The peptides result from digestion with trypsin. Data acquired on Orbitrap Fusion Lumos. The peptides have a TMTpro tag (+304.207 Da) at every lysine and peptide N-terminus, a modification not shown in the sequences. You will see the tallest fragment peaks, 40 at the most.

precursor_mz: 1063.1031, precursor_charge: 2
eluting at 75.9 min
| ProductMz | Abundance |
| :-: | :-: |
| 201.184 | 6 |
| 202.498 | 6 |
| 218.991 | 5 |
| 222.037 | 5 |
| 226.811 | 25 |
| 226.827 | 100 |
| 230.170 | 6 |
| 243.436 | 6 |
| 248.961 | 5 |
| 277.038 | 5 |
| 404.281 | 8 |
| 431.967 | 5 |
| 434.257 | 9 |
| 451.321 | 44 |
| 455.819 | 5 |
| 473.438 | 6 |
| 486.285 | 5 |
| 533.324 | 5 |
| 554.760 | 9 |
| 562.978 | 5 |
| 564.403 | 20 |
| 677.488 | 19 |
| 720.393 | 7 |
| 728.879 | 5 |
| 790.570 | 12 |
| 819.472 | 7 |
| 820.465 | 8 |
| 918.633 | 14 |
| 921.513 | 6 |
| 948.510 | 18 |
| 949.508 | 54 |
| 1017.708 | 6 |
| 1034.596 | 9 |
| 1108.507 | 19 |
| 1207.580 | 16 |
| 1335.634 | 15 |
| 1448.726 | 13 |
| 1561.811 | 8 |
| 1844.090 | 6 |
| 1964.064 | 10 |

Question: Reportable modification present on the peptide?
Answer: No reportable modification.

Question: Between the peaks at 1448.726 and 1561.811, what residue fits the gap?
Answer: Observed difference: 113.085. Matching residue: leucine or isoleucine (L/I). Residue mass: 113.084.

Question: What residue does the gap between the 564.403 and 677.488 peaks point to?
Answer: The spacing comes out at 113.085. That corresponds to leucine or isoleucine (L/I), residue mass 113.084.

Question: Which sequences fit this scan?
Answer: ESENTNEVQLLLK (confidence 0.99)

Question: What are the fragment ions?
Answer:
y1 451.321
y2 564.403
y3 677.488
y4 790.570
y5 918.633
y6 1017.708
b1 434.257
b7 1108.507
b8 1207.580
b9 1335.634
b10 1448.726
b11 1561.811

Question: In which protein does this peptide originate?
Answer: Uncharacterized protein TP-0789 domain-containing protein (Bd3159, Q6MIJ7), residues 127 to 139.

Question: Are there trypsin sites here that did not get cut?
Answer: No missed cleavages.

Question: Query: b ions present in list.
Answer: b1, b7, b8, b9, b10 and b11.